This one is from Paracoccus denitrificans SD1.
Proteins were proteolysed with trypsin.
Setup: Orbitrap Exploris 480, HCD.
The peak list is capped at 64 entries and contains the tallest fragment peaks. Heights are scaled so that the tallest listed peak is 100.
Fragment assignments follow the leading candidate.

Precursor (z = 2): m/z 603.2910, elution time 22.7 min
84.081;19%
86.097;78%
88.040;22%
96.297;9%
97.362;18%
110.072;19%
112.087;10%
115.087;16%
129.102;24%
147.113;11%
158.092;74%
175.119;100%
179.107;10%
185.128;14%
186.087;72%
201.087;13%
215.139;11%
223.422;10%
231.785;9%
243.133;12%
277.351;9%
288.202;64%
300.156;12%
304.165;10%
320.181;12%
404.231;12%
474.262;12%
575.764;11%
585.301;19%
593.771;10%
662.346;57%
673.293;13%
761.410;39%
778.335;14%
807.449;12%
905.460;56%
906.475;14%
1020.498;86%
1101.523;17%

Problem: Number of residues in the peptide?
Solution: Length: 12 residues.

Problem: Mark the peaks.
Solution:
86.097: imm L/I
88.040: imm D
112.087: imm R-NH3
158.092: a_2
175.119: y_1
186.087: b_2
288.202: y_2
300.156: int. ADL
474.262: y_4
662.346: y_6
761.410: y_7
905.460: y_9
1020.498: y_10

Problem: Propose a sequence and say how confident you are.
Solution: NADGSVSTADLR, secure, 99%

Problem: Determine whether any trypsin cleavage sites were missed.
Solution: None were missed.

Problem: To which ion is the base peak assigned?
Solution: The ion y_1 accounts for m/z 175.119: the last residue (R), charge 1+.

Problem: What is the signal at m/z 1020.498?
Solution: It is y_10 at m/z 1020.498: the last 10 residues (DGSVSTADLR), charge 1+.